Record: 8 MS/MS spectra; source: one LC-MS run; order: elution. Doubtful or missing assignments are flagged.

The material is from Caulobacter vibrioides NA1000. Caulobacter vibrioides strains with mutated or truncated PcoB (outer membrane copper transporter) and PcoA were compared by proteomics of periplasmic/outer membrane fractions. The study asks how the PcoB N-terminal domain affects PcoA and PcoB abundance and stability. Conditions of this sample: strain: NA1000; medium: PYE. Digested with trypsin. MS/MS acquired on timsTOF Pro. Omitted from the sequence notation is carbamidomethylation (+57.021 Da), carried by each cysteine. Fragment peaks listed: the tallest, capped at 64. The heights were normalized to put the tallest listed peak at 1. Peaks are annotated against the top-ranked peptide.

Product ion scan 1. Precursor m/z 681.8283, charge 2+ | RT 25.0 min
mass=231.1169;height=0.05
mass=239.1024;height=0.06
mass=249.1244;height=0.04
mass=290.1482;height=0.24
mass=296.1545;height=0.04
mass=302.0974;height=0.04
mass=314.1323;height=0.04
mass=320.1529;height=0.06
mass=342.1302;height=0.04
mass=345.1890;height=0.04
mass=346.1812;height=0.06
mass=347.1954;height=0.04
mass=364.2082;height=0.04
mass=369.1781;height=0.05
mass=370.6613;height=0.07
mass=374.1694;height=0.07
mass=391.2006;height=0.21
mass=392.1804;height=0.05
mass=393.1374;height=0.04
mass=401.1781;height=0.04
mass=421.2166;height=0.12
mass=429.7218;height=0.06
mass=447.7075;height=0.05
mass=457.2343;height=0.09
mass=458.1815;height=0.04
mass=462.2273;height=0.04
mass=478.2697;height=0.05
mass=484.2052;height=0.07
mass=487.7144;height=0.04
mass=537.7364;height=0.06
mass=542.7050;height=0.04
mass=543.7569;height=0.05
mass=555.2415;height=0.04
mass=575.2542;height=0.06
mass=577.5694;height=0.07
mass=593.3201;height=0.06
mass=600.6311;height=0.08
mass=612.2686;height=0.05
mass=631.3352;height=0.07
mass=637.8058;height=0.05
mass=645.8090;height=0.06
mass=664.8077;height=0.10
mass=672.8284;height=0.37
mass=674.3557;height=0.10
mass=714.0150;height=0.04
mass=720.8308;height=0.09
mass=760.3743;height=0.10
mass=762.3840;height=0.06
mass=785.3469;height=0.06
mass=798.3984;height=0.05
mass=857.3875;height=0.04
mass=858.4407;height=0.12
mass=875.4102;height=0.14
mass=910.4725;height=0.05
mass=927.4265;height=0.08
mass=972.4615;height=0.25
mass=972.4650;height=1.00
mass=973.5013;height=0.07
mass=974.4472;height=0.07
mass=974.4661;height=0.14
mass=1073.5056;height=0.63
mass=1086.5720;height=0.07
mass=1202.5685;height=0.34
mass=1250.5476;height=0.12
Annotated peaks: y(3) +AEK (347.1954) | y(7) (631.3352) | y(8) +E (760.3743) | y(9) +D (875.4102) | y(10) +P (972.4650) | y(11) +T (1073.5056) | b(3) +AAF (290.1482) | b(4) +T (391.2006) | y(9)-18 (857.3875) | y(12)-18 (1202.5685) | y(13)-17^2 (637.8058) | b(8)-18 (785.3469) | b(10)-18 (927.4265) | precursor-18^2 (672.8284) | internal FT (249.1244) | internal TPD (314.1323) | internal PDE (342.1302) | internal PDEAA (484.2052) | internal PDEAAA (555.2415)
Peptide call: AAFTPDEAAAAAEK
Probability: 0.90
Modifications: none
Molecular formula: C59H91N15O22
Share of listed intensity explained: 54%
Protein's organism: Caulobacter vibrioides
Specificity: one end was not made by the enzyme

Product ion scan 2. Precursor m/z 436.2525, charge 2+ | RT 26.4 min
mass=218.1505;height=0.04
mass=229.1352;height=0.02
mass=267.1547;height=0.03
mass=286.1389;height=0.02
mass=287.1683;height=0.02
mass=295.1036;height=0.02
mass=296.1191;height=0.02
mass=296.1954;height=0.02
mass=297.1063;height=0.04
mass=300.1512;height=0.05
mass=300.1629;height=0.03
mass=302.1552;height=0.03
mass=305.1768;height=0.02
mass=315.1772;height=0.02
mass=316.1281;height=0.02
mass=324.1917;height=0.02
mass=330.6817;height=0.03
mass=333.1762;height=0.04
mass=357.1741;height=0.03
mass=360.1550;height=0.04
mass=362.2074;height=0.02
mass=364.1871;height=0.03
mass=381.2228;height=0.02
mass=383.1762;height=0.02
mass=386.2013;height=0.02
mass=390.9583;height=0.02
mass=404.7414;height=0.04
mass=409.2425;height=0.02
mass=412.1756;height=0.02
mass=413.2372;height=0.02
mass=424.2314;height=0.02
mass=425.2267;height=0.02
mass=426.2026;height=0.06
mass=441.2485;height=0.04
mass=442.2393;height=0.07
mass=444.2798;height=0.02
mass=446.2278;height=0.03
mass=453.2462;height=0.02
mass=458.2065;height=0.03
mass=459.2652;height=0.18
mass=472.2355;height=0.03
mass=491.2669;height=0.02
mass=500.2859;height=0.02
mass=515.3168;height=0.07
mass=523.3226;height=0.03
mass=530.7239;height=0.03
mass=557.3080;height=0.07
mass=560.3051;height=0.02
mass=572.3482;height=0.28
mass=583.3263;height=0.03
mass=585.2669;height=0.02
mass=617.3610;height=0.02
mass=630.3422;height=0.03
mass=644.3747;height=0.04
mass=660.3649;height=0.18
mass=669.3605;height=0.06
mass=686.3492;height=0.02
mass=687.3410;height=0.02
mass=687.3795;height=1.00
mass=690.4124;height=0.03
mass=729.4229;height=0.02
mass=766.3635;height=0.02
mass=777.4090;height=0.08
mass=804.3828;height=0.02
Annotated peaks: y(4) (459.2652) | y(5) +L (572.3482) | y(6) +D (687.3795) | b(3) +AID (300.1512) | b(4) +L (413.2372) | y(4)-17 (442.2393) | y(6)-18 (669.3605) | internal DLQ (357.1741)
Peptide call: AIDLQVGR
Probability: 0.40

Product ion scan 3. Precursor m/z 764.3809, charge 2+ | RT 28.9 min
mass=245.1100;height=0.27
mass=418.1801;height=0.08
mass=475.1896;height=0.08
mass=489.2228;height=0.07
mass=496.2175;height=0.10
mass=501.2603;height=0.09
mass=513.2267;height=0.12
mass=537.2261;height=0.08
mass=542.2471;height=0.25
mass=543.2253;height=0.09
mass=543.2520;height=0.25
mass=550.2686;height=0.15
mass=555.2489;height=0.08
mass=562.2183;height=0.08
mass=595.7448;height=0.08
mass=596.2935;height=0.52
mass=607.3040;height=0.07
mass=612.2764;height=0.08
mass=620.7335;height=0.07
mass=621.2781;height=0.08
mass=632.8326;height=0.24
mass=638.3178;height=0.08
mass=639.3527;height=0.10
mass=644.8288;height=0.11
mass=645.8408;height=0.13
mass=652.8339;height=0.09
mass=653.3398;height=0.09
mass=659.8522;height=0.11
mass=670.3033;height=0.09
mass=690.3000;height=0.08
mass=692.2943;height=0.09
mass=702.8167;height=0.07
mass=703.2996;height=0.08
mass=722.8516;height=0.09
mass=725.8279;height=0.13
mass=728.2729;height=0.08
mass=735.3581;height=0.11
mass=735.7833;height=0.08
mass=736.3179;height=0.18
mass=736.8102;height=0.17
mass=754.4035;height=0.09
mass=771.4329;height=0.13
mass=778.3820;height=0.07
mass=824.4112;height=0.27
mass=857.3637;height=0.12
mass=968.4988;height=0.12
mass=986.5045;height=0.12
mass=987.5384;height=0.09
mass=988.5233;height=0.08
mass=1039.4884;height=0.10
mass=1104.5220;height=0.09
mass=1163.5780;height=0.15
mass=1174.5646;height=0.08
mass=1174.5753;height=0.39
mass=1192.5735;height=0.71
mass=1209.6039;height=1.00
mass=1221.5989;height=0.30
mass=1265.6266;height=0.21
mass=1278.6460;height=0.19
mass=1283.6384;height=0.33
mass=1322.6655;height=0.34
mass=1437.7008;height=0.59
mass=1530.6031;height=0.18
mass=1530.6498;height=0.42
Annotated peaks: y(2) +PE (245.1100) | y(5) +PEA (542.2471) | y(7) +GA (670.3033) | b(8) (771.4329) | b(11) +SGA (986.5045) | b(14) +PEA (1283.6384) | b(11)-18 (968.4988) | b(14)-18 (1265.6266)
Peptide call: TATVSPITSGAPEAPE
Probability: 0.70

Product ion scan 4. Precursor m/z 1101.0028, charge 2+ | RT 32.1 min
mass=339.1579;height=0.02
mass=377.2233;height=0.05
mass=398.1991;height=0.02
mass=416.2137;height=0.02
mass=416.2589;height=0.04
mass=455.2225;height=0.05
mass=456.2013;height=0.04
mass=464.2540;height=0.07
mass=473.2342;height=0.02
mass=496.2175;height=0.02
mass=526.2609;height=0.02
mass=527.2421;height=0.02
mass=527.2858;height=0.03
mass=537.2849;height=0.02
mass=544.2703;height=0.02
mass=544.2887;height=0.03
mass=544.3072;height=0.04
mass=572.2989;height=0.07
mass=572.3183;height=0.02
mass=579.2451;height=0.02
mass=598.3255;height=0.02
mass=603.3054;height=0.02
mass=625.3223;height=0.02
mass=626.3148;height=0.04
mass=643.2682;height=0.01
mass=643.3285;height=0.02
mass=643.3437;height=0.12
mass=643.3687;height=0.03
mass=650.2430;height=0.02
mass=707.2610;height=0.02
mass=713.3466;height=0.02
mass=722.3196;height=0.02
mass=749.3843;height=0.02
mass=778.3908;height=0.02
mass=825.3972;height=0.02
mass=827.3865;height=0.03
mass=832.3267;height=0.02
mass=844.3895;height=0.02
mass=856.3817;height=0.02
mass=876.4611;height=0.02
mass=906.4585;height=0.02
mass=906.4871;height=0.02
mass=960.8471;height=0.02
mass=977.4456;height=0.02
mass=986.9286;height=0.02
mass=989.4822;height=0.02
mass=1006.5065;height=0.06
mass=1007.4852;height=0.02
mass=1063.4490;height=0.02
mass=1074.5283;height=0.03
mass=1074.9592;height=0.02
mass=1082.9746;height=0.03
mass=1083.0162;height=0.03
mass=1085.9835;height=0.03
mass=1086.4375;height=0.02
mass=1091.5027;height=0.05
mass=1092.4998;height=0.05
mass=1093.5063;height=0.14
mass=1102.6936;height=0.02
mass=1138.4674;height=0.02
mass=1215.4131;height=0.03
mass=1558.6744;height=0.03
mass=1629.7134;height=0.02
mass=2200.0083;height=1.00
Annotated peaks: y(3) +MVK (377.2233) | y(4) +S (464.2540) | y(7) +Q(deam)NA (778.3908) | y(9) +TQ (1007.4852) | y(14) (1558.6744) | y(15) +A (1629.7134) | b(5) (473.2342) | b(6) +V (572.2989) | b(7) +A (643.3437) | y(9)-18 (989.4822) | y(16)-17^2 (856.3817) | b(5)-18 (455.2225) | b(5)-17 (456.2013) | b(7)-18 (625.3223) | b(7)-17 (626.3148) | b(8)-17 (713.3466) | b(9)-17 (844.3895) | a(6) (544.3072) | precursor-17^2 (1092.4998)
Peptide call: QVSSAVASMDSMTQQ(deam)NASMVK
Probability: 0.40
Other candidates: QVSSAVASMDSMTQQN(deam)ASMVK (prob. 0.25); QVSSAVASMDSMTQQNASMVK as its M+1 isotope (prob. 0.15); QVSSAVASMDSMTQ(deam)QNASMVK (prob. 0.10)
Protein's organism: Caulobacter vibrioides

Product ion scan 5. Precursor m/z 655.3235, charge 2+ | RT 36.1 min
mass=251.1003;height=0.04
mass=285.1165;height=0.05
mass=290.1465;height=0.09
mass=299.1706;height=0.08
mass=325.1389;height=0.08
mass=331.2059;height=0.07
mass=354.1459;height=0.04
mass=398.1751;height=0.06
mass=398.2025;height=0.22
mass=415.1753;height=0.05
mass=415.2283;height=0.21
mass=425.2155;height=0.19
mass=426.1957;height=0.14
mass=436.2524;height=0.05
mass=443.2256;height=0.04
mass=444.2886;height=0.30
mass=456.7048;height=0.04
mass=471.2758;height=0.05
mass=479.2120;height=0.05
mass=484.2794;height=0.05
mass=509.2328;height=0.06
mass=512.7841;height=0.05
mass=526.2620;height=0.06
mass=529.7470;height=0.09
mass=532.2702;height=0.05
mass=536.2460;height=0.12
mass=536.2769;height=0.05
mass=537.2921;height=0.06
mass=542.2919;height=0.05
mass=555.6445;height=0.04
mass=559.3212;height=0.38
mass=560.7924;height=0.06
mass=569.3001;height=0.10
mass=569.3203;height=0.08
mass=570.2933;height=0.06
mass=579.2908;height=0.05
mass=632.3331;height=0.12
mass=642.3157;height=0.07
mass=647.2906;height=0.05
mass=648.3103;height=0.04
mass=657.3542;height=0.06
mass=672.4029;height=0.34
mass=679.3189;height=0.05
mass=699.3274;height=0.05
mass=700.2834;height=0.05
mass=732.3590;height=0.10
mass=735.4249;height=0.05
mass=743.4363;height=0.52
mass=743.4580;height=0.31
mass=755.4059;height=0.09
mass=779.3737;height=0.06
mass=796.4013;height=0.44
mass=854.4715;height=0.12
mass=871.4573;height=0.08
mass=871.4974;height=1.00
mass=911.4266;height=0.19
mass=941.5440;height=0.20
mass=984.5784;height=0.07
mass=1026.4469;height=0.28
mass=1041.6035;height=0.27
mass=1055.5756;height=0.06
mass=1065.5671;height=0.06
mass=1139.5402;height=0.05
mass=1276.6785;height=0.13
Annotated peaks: y(2) +DR (290.1465) | y(6) (796.4013) | y(7) +D (911.4266) | y(8) +N(deam) (1026.4469) | y(9) +L (1139.5402) | y(6)-17 (779.3737)
Peptide call: VALN(deam)DPYFVDR
Probability: 0.90
Modifications: deamidation on N4
Molecular formula: C60H88N14O19
Share of listed intensity explained: 14%
Protein's organism: Caulobacter vibrioides

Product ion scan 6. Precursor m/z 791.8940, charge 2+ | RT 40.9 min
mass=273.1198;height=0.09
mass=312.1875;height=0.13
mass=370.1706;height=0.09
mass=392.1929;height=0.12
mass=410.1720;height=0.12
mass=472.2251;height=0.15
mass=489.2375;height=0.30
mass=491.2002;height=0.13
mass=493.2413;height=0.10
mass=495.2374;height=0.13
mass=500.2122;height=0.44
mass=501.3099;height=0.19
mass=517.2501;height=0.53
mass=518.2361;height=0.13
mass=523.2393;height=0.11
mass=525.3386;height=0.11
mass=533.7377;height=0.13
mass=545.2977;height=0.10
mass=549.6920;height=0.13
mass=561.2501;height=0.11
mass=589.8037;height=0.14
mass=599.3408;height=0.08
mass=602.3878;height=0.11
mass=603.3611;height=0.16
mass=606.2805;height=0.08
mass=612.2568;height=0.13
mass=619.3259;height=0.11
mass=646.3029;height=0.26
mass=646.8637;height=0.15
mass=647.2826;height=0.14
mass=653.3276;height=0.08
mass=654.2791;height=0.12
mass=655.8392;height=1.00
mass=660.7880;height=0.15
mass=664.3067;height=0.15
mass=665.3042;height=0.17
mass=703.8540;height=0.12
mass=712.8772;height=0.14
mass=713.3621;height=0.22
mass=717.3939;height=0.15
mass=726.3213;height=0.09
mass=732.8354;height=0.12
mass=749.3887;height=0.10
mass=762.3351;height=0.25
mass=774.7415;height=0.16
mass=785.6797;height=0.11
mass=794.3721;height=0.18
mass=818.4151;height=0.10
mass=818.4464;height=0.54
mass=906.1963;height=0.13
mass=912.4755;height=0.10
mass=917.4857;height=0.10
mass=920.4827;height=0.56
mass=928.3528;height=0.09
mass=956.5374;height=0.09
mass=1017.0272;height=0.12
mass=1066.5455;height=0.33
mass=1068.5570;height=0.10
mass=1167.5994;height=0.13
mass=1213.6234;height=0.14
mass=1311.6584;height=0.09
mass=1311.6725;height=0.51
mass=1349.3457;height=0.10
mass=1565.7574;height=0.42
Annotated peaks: y(5) (501.3099) | y(7) +DT (717.3939) | y(8) +T (818.4464) | y(10) +FT (1066.5455) | y(11) +F (1213.6234) | y(12)^2 +P (655.8392) | b(3) +TGN (273.1198) | b(4) +P (370.1706) | b(5) +F (517.2501) | b(6) +F (664.3067) | y(13)-18^2 (703.8540) | b(5)-17 (500.2122) | b(6)-18 (646.3029) | b(6)-17 (647.2826) | internal PFFT (493.2413)
Peptide call: TGNPFFTTDTAAALR
Probability: 0.99
Modifications: none
Molecular formula: C70H107N19O23
Share of listed intensity explained: 37%
Protein's organism: Caulobacter vibrioides
Specificity: one end was not made by the enzyme

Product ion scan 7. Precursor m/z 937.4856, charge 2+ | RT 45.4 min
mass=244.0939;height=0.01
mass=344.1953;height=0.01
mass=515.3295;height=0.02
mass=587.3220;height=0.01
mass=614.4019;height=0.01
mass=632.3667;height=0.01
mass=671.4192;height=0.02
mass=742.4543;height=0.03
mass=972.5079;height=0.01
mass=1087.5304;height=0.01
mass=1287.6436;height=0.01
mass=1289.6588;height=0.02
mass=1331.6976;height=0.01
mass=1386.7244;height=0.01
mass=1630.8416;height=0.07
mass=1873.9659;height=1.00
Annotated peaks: y(9) (972.5079) | y(10) +D (1087.5304) | y(12) +SL (1287.6436) | y(13) +V (1386.7244) | y(15) +PF (1630.8416) | b(5) (587.3220) | precursor (1873.9659)
Peptide call: KDPFVSLDQDGVGDLIR
Probability: 0.90
Modifications: none
Molecular formula: C82H132N22O28
Share of listed intensity explained: 89%
Protein's organism: Caulobacter vibrioides
Specificity: one end was not made by the enzyme

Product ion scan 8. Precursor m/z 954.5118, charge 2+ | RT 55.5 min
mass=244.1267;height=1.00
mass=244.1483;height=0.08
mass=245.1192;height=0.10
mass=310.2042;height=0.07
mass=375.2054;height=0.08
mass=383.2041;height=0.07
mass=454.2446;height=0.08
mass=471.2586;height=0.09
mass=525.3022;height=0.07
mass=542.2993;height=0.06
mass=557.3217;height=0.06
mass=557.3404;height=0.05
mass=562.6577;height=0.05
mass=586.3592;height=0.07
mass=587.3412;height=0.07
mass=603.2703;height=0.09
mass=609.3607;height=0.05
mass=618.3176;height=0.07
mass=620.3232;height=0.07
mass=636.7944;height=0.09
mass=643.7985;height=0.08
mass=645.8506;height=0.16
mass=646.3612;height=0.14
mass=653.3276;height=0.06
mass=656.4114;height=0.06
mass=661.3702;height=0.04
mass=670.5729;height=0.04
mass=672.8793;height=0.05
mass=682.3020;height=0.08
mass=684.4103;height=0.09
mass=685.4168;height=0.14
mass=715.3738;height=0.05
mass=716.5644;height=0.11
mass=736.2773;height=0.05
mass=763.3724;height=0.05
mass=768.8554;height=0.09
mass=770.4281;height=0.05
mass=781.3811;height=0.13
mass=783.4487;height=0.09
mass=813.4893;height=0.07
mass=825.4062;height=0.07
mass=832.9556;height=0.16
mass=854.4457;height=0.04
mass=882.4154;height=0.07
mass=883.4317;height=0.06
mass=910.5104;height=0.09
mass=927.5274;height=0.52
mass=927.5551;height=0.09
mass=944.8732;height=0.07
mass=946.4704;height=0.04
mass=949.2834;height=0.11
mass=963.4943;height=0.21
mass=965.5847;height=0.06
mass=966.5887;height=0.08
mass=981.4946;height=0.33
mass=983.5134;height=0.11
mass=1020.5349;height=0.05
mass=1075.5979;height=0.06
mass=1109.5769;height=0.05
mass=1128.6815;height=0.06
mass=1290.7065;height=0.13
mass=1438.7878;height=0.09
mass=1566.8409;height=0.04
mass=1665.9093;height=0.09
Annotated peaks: y(2) +PQ (244.1267) | y(4) +QV (471.2586) | y(5) +F (618.3176) | y(8) +PLV (927.5274) | b(8) (682.3020) | b(9) +V (781.3811) | b(10) +T (882.4154) | b(11) +V (981.4946) | b(14) +PLV (1290.7065) | y(8)-17 (910.5104) | y(15)-17 (1566.8409) | y(16)-17 (1665.9093) | b(9)-18 (763.3724) | b(11)-18 (963.4943)
Peptide call: GAPVDGGQVTVPLVFQVPQ
Probability: 0.90
Modifications: none
Molecular formula: C87H138N22O26
Share of listed intensity explained: 43%
Protein's organism: Caulobacter vibrioides
Specificity: one end was not made by the enzyme